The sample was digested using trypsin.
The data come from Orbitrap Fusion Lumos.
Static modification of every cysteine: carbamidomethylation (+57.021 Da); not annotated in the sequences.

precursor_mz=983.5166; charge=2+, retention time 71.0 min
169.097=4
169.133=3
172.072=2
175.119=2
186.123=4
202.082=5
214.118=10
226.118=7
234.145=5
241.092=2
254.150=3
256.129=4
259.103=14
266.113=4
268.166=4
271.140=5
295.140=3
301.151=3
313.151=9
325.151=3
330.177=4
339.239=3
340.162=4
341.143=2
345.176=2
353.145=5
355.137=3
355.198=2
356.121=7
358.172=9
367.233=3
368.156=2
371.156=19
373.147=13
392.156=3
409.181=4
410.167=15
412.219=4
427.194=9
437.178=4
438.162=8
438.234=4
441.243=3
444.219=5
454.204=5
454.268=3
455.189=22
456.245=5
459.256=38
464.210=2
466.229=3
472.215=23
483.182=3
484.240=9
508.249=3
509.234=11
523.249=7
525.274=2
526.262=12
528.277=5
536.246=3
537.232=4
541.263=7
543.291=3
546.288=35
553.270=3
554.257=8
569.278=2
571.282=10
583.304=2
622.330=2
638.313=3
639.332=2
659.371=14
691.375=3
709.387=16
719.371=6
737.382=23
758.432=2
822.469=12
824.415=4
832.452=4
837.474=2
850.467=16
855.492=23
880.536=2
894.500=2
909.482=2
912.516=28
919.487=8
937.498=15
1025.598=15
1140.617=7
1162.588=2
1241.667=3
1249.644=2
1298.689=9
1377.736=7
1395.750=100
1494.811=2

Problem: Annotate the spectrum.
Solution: 234.145 y2, 459.256 y4, 546.288 y5, 659.371 y6, 758.432 y7, 855.492 y8, 912.516 y9, 1025.598 y10, 1140.617 y11, 1241.667 y12, 1298.689 y13, 1395.750 y14, 1494.811 y15, 214.118 b2, 301.151 b3, 358.172 b4, 472.215 b5, 571.282 b6, 345.176 y3-NH3, 441.243 y4-H2O, 528.277 y5-H2O, 837.474 y8-H2O, 894.500 y9-H2O, 1377.736 y14-H2O, 340.162 b4-H2O, 341.143 b4-NH3, 454.204 b5-H2O, 455.189 b5-NH3, 553.270 b6-H2O, 554.257 b6-NH3, 186.123 a2, 330.177 a4, 444.219 a5, 543.291 a6, 172.072 int GN, 202.082 int NS, 226.118 int PQ, 241.092 int NSG-H2O, 254.150 int VPG, 256.129 int PGT, 259.103 int NSG, 268.166 int LGP, 271.140 int GNV, 295.140 int SPQ-H2O, 313.151 int SPQ, 355.198 int VPGT, 367.233 int LGPV, 371.156 int PGTD, 373.147 int NSGN, 484.240 int PGTDL, 541.263 int PGTDLG

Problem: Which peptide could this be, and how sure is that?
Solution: VNSGNVPGTDLGPVISPQSK (prob. 0.99)

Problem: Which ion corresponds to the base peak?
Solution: m/z 1395.750, ion y14, the last 14 residues (PGTDLGPVISPQSK), charge 1+.

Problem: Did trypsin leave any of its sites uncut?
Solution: Missed sites: 0.

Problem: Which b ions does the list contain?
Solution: b2, b3, b4, b5 and b6.